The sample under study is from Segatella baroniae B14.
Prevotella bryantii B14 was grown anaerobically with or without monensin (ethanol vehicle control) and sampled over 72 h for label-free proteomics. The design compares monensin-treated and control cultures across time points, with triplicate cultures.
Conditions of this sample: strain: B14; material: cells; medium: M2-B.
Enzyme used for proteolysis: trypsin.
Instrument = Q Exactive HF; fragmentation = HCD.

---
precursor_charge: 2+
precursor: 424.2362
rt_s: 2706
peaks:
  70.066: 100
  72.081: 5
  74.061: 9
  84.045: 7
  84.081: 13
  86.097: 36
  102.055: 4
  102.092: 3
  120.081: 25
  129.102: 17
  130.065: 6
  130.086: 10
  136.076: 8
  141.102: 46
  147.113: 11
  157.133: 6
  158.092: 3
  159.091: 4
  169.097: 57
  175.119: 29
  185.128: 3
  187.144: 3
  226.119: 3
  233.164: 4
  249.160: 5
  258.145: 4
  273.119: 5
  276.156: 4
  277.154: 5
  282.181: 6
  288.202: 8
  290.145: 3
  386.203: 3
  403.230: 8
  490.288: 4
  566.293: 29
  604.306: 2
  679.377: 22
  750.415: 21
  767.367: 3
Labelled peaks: 70.066 = imm(P), 86.097 = imm(L/I), 136.076 = imm(Y), 141.102 = a(2)+, 157.133 = internal AI-CO, 158.092 = y(1)-NH3+, 169.097 = b(2)+, 175.119 = y(1)+, 185.128 = internal AI, 249.160 = internal IY-CO, 273.119 = y(2)-NH3+, 277.154 = internal IY, 282.181 = b(3)+, 290.145 = y(2)+, 386.203 = y(3)-NH3+, 403.230 = y(3)+, 566.293 = y(4)+, 679.377 = y(5)+, 750.415 = y(6)+
Top candidate: PAIYIDR (prob. 0.99)
Modified residues: none | Calculated monoisotopic mass: 846.4600 Da | Precursor mass error: -2.5 ppm | Bonds covered: 6 of 6 | Species: Segatella baroniae | Measured neutral mass: 846.458 Da